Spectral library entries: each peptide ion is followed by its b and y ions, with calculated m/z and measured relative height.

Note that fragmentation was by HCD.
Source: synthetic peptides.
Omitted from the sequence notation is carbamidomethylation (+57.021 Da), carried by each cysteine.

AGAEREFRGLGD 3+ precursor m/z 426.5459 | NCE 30
129.066 5 b2
134.045 5 y1
191.066 3 y2
459.233 1 b8 2+
475.246 4 y8 2+
487.744 2 b9 2+
539.767 5 y9 2+
544.286 1 b10 2+
572.797 4 b11 2+
575.286 27 y10 2+
603.797 100 y11 2+
664.341 2 y6
793.384 1 y7

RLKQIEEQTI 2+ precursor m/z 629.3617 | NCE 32
132.102 28 y1
233.150 76 y2
270.192 17 b2
320.219 3 b5 2+
361.208 7 y3
384.740 8 b6 2+
398.287 23 b3
449.261 25 b7 2+
513.291 49 b8 2+
526.346 32 b4
563.814 32 b9 2+
639.430 46 b5
768.473 83 b6
897.515 100 b7
1025.574 79 b8
1126.621 10 b9

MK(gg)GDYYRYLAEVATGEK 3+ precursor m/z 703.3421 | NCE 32
147.113 12 y1
276.155 3 y2
333.177 10 y3
374.186 6 b2
434.225 13 y4
505.262 9 y5
546.234 1 b4
596.266 2 b8 2+
604.330 6 y6
618.833 3 y11 2+
688.327 3 b10 2+
700.364 4 y12 2+
733.373 5 y7
752.848 5 b11 2+
781.896 17 y13 2+
802.382 3 b12 2+
804.410 11 y8
837.901 1 b13 2+
839.410 7 y14 2+
867.920 100 y15 2+
917.494 2 y9
988.989 16 y16 2+
1080.557 3 y10